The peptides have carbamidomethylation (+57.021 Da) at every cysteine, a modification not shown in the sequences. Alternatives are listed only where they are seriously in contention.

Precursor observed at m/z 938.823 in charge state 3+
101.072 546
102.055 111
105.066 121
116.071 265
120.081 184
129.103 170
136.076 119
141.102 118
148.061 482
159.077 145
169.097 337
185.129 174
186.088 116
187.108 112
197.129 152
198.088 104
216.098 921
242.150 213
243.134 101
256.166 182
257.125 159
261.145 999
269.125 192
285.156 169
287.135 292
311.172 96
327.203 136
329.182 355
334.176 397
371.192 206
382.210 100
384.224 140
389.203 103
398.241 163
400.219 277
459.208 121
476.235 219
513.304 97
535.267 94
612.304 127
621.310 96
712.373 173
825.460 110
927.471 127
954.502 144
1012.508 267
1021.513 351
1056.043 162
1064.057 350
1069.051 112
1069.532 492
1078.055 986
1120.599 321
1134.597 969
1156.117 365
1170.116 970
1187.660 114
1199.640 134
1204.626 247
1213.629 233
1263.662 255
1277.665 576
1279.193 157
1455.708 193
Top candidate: NRLQAELEDATVDLERSTLLASQLE (prob. 99%)
Chemical formula: C118H200N34O45; Calculated monoisotopic mass: 2813.4407 Da; Intensity explained: 72%; Bond coverage: 14 of 24; Neutral mass: 2813.447 Da; Cleavage: one end was not made by the enzyme; Residues the ladder does not order: N1-E6, A10-T11, V12-D13, L14-R16, S17-T18
Peaks accounted for:
101.072,Q immonium
102.055,E immonium
148.061,y1
159.077,internal AS
185.129,internal LA
198.088,internal SQ-H2O
216.098,internal SQ
242.150,internal LQ
243.134,y2-H2O
261.145,y2
269.125,internal ASQ-H2O
287.135,internal ASQ
311.172,internal SQL-H2O
329.182,internal SQL
371.192,y3-H2O
389.203,y3
400.219,internal LASQ
459.208,y4-NH3
476.235,y4
535.267,b9++
612.304,b11-H2O++
621.310,b11++
712.373,b6
825.460,b7
927.471,b16++
954.502,b8
1012.508,b18-H2O++
1021.513,b18++
1069.051,b19-H2O++
1069.532,b9
1078.055,b19++
1134.597,b20++
1170.116,b21++
1204.626,b22-H2O++
1213.629,b22++
1263.662,y23-H2O++
1277.665,b23++
1455.708,b13

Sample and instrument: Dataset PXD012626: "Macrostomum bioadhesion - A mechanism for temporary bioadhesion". Organism: Macrostomum lignano. Conditions of this sample: strain: DV1; material: tail tissue; extract: deglycosylated. Peptides were produced with Lys-N as the protease. Tandem mass spectra were obtained on Q Exactive by means of HCD fragmentation.